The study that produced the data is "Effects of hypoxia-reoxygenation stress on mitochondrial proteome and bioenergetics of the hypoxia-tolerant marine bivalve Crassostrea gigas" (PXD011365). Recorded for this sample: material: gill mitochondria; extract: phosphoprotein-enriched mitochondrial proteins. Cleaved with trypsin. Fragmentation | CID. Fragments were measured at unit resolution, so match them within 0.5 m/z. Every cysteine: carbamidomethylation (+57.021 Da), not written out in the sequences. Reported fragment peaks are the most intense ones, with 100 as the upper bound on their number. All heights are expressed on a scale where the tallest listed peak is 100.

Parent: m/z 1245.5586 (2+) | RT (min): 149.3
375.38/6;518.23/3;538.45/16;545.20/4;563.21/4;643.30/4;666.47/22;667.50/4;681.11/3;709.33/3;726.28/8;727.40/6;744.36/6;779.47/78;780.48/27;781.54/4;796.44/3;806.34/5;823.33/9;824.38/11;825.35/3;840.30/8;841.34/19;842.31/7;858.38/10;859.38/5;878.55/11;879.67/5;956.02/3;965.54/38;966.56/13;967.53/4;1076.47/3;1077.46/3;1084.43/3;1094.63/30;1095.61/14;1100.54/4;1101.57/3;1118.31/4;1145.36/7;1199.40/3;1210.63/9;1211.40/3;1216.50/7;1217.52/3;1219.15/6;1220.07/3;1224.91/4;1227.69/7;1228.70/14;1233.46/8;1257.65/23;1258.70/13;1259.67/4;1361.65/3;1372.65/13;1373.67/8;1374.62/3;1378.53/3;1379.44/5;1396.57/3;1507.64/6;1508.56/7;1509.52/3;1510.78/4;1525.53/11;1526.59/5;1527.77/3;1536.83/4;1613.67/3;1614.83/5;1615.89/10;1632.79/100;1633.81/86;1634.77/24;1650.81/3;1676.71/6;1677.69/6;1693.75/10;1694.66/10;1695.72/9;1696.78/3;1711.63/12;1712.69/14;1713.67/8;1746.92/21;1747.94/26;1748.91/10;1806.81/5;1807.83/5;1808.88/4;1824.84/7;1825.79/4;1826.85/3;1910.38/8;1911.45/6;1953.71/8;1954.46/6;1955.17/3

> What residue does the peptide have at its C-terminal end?
The residue is arginine (R).

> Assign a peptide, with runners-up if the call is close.
#1 SNTYDYNPYDYESVLQYSLR, 99%

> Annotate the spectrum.
  375.38 y3
  538.45 y4
  563.21 b5-H2O
  666.47 y5
  667.50 y5 isotope
  726.28 b6-H2O
  744.36 b6
  779.47 y6
  780.48 y6 isotope
  840.30 b7-H2O
  841.34 b7-NH3
  842.31 b7-NH3 isotope
  858.38 b7
  859.38 b7 isotope
  878.55 y7
  879.67 y7 isotope
  965.54 y8
  966.56 y8 isotope
  1094.63 y9
  1095.61 y9 isotope
  1100.54 b9-H2O
  1118.31 b9
  1216.50 b10-NH3
  1217.52 b10-NH3 isotope
  1233.46 b10
  1257.65 y10
  1258.70 y10 isotope
  1372.65 y11
  1373.67 y11 isotope
  1378.53 b11-H2O
  1379.44 b11-NH3
  1396.57 b11
  1507.64 b12-H2O
  1508.56 b12-NH3
  1509.52 b12-NH3 isotope
  1525.53 b12
  1526.59 b12 isotope
  1614.83 y13-H2O
  1632.79 y13
  1633.81 y13 isotope
  1693.75 b14-H2O
  1711.63 b14
  1712.69 b14 isotope
  1746.92 y14
  1747.94 y14 isotope
  1806.81 b15-H2O
  1824.84 b15
  1825.79 b15 isotope

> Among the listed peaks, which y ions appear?
y3, y4, y5, y6, y7, y8, y9, y10, y11, y13 and y14.